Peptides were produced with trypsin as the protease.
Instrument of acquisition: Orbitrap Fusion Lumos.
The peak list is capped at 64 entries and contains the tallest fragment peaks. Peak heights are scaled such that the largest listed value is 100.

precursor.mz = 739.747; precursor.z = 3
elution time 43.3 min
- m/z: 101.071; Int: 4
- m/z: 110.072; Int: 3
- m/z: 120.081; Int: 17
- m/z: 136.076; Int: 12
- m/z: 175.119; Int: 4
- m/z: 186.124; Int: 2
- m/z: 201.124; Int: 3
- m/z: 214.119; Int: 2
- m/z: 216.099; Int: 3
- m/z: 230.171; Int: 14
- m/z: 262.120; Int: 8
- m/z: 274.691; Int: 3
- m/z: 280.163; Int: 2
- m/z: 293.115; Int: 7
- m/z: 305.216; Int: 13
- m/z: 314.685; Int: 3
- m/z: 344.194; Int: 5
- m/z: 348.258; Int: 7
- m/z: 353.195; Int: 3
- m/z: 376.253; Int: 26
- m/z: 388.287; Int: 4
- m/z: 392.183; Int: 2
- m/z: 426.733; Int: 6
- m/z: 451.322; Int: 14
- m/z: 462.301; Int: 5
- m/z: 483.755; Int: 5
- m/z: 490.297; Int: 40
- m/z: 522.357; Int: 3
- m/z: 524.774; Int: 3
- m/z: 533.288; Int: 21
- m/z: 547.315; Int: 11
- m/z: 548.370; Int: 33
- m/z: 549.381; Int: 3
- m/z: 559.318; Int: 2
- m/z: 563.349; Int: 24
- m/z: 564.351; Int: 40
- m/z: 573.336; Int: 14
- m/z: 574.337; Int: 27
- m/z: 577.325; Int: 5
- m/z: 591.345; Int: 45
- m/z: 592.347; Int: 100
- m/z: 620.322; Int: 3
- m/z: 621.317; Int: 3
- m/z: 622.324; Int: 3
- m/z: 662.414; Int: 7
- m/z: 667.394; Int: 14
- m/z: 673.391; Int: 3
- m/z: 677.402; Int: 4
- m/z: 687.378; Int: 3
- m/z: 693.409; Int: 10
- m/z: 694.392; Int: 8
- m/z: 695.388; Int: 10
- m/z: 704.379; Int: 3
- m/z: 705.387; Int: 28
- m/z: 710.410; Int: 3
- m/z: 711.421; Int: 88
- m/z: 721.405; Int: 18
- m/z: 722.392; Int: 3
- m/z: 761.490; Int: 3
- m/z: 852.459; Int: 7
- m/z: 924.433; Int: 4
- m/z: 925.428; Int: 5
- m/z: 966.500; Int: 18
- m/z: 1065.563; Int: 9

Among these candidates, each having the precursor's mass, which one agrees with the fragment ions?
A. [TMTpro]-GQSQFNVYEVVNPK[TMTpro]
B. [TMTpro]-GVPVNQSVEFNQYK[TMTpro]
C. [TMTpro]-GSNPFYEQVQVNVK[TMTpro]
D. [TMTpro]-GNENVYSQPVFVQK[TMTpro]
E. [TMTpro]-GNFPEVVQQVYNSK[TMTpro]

Option A: [TMTpro]-GQSQFNVYEVVNPK[TMTpro]. Count the b and y ions that match: 11 for A, 1 for B, 1 for C, 1 for D and 1 for E.

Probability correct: 99%
Labelled peaks:
  490.297 b2
  548.370 y2
  705.387 b4
  966.500 b6
  120.081 Imm-F
  451.322 y1
  305.216 tag ion
  136.076 Imm-Y
  1065.563 b7
  852.459 b5
  662.414 y3
  577.325 b3
  462.301 a2
  101.071 Imm-Q
  274.691 y2++
  761.490 y4
  687.378 b4-H2O
  559.318 b3-H2O
  392.183 int. VYE